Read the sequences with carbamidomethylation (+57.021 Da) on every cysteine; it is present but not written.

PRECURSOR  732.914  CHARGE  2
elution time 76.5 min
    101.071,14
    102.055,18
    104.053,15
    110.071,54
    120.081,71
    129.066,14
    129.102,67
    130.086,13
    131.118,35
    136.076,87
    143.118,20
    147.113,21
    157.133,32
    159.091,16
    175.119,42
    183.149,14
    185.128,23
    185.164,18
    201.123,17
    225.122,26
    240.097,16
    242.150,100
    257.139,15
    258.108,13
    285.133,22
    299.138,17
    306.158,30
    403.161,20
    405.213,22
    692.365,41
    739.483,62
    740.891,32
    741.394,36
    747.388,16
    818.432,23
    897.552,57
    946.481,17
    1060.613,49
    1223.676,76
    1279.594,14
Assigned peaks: 242.150 = b2; 136.076 = Y immonium; 1223.676 = y10; 739.483 = y6; 897.552 = y8; 1060.613 = y9; 175.119 = y1; 225.122 = b2-NH3; 405.213 = b3; 101.071 = Q immonium
Possible sequences:
1. LQYYGTPILQLR (90%)
Chemical formula: C69H109N17O18
Calculated mass: 1463.8136 Da
Matched intensity: 41%
Taxon: Nasonia vitripennis
Measured neutral mass: 1463.813 Da
Order taken from the database: L1-Q2, G5-T6, P7-L11

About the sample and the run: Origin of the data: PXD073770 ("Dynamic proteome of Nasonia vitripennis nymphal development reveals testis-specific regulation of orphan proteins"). Source species: Nasonia vitripennis. Digest: trypsin. Instrument used: Q Exactive HF.